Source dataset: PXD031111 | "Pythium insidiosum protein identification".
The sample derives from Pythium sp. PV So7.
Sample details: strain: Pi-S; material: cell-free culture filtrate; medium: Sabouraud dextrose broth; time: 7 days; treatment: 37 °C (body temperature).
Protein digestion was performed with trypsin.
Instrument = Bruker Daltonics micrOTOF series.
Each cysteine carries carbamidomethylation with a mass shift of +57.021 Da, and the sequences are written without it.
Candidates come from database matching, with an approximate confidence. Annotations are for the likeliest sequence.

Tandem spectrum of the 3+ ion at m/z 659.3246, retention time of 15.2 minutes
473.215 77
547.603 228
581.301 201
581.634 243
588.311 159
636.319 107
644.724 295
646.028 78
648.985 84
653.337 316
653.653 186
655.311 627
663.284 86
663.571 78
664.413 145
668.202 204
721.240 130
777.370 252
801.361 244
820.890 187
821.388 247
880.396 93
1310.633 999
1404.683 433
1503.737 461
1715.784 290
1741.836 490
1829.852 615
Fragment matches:
* 588.311 = y10²⁺
* 1404.683 = y12
* 1503.737 = y13
* 820.890 = y14²⁺
* 547.603 = y14³⁺
* 1741.836 = y15
* 473.215 = b4
* 801.361 = b7
* 1829.852 = b16
* 653.653 = precursor-NH3³⁺
* 821.388 = y14²⁺+i
Suggested sequence: AYTHVNDNPGRPACYLK [probable]
PTMs: only the fixed ones
Molecular formula: C86H130N26O26S
Share of listed intensity explained: 44%
Backbone bonds with an ion: 6 of 16
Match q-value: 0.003
Protein: Apple domain-containing protein (P43SY_011429, A0AAD5LRF8)
Residues: 426-442
Precursor neutral mass: 1974.952 Da